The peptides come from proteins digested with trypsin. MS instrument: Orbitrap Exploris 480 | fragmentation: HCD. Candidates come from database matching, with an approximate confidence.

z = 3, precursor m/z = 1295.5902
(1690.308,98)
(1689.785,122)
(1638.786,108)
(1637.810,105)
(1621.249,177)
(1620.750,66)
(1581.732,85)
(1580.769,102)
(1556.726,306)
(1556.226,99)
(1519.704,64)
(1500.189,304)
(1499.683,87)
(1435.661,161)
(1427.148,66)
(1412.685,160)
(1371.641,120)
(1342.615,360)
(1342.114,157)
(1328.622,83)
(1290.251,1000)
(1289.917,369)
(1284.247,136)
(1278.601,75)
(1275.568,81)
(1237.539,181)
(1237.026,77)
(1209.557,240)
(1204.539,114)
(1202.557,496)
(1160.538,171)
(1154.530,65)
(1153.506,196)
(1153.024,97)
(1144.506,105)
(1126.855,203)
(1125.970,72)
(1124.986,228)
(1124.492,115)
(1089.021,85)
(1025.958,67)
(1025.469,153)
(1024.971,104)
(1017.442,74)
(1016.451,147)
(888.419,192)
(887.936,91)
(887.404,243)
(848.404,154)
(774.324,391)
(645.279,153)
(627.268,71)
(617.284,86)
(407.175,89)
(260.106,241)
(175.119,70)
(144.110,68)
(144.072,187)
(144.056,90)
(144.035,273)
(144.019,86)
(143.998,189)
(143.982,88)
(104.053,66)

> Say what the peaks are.
175.119: y1 +R
848.404: y7
1202.557: y10 +PQE
1412.685: y12 +PI
1580.769: y14 +PA
1637.810: y15 +G
887.936: y16(2+) +H
1024.971: y19(2+) +GCN
1089.021: y20(2+) +K
1499.683: y27(2+)
1556.226: y28(2+) +I
1620.750: y29(2+) +E
260.106: b2 +MQ
407.175: b3 +F
645.279: b5 +TH
774.324: b6 +E
887.404: b7 +I
1016.451: b8 +E
1144.506: b9 +Q
1275.568: b10 +M
1124.492: b19(2+)
1237.026: b22(2+) +GPA
1342.114: b24(2+) +PI
627.268: b5-H2O
617.284: a5
1289.917: parent-NH3(3+)
104.053: imm M
1025.469: y19(2+) isotope
1124.986: b19(2+) isotope
1290.251: parent-NH3(3+) isotope
1342.615: b24(2+) isotope
1500.189: y27(2+) isotope
1556.726: y28(2+) isotope
1621.249: y29(2+) isotope

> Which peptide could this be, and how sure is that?
1. MQFTHEIEQMCCVKKGCNHGPAPIPQEGNWTQSR: 99%

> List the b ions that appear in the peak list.
b2, b3, b5, b6, b7, b8, b9, b10, b19, b22 and b24.

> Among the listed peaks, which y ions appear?
y1, y7, y10, y12, y14, y15, y16, y19, y20, y27, y28 and y29.

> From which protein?
NIF system FeS cluster assembly NifU N-terminal domain-containing protein (Amuc_1902, B2UNK0), residues 1 to 34.